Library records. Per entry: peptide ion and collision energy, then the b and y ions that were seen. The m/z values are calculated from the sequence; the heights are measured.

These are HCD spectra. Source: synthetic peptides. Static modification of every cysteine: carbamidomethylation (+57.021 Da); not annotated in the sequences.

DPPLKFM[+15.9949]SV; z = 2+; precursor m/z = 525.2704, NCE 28
118.086,"4" y1
205.118,"14" y2
213.087,"33" b2
310.140,"6" b3
349.697,"1" b6(2+)
352.154,"2" y3
419.231,"24" y7(2+)
423.215,"4" b7(2+)
423.224,"4" b4
466.731,"2" b8(2+)
467.757,"29" y8(2+)
499.222,"3" y4
551.319,"1" b5
627.317,"11" y5
698.387,"2" b6
740.401,"10" y6
837.454,"100" y7
845.423,"6" b7
932.455,"2" b8
934.507,"1" y8

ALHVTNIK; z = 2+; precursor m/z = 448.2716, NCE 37
147.113,"86" y1
185.128,"10" b2
260.197,"32" y2
318.677,"1" b6(2+)
322.187,"100" b3
356.211,"98" y6(2+)
374.240,"22" y3
375.219,"9" b7(2+)
412.753,"5" y7(2+)
421.256,"21" b4
475.287,"80" y4
522.303,"12" b5
574.356,"69" y5
636.346,"12" b6
711.415,"21" y6
749.430,"1" b7
824.499,"1" y7

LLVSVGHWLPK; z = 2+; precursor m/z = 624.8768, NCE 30
147.113,"16" y1
227.175,"100" b2
244.166,"66" y2
326.244,"12" b3
357.250,"7" y3
413.276,"4" b4
462.259,"28" y8(2+)
511.793,"61" y9(2+)
543.329,"11" y4
568.335,"23" y10(2+)
737.409,"56" y6
836.478,"27" y7
892.504,"19" b8
923.510,"88" y8
1005.588,"26" b9
1022.578,"78" y9

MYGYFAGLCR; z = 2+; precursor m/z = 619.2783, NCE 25
175.119,"2" y1
295.111,"25" b2
335.150,"5" y2
352.133,"24" b3
362.184,"1" y6(2+)
443.716,"2" y7(2+)
448.234,"2" y3
472.226,"1" y8(2+)
505.255,"23" y4
515.196,"5" b4
553.758,"10" y9(2+)
576.292,"33" y5
662.264,"2" b5
723.361,"55" y6
733.301,"2" b6
886.424,"14" y7
943.445,"100" y8
1106.509,"20" y9

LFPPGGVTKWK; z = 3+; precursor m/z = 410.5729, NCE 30
147.113,"15" y1
261.160,"17" b2
281.671,"1" y4(2+)
333.192,"17" y2
388.227,"3" y7(2+)
436.753,"92" y8(2+)
461.287,"5" y3
485.279,"100" y9(2+)
558.814,"5" y10(2+)
562.335,"8" y4
718.425,"6" y6
775.446,"26" y7
872.499,"44" y8

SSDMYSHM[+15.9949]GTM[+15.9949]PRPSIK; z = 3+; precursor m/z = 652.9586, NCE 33
147.113,"68" y1
175.071,"44" b2
290.098,"100" b3
501.774,"11" y9(2+)
575.291,"13" y10(2+)
643.821,"55" y11(2+)
687.337,"51" y12(2+)
697.436,"19" y6
768.869,"30" y13(2+)
834.389,"45" y14(2+)
891.902,"36" y15(2+)

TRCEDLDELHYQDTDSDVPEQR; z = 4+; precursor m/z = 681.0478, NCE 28
175.119,"5" y1
265.140,"38" y4(2+)
303.178,"10" y2
314.674,"1" y5(2+)
331.632,"1" b5(2+)
432.220,"7" y3
529.273,"100" y4
628.341,"6" y5
635.280,"6" b10(2+)
662.256,"7" b5
716.812,"5" b11(2+)
743.368,"5" y6
780.841,"9" b12(2+)
830.400,"4" y7
838.354,"19" b13(2+)
888.878,"7" b14(2+)
890.367,"7" b7
916.408,"1" y15(2+)
945.427,"2" y8
946.392,"20" b15(2+)
989.908,"3" b16(2+)
1019.410,"4" b8
1047.421,"78" b17(2+)
1096.955,"7" b18(2+)
1132.494,"8" b9
1269.553,"5" b10
1432.616,"3" b11

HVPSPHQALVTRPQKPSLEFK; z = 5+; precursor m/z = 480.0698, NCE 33
147.113,"70" y1
237.135,"19" b2
294.181,"100" y2
328.169,"19" b6(2+)
360.700,"47" y6(2+)
392.198,"38" b7(2+)
421.219,"25" b4
423.224,"25" y3
427.717,"38" b8(2+)
441.914,"6" b12(3+)
477.277,"12" y12(3+)
484.259,"16" b9(2+)
518.272,"33" b5
536.308,"17" y4
537.303,"10" y9(2+)
615.354,"14" y10(2+)
623.340,"34" y5
627.023,"27" y16(3+)
655.331,"18" b6
659.374,"26" y17(3+)
665.878,"56" y11(2+)
715.412,"83" y12(2+)
720.393,"49" y6
771.954,"33" y13(2+)
807.472,"22" y14(2+)
871.502,"21" y15(2+)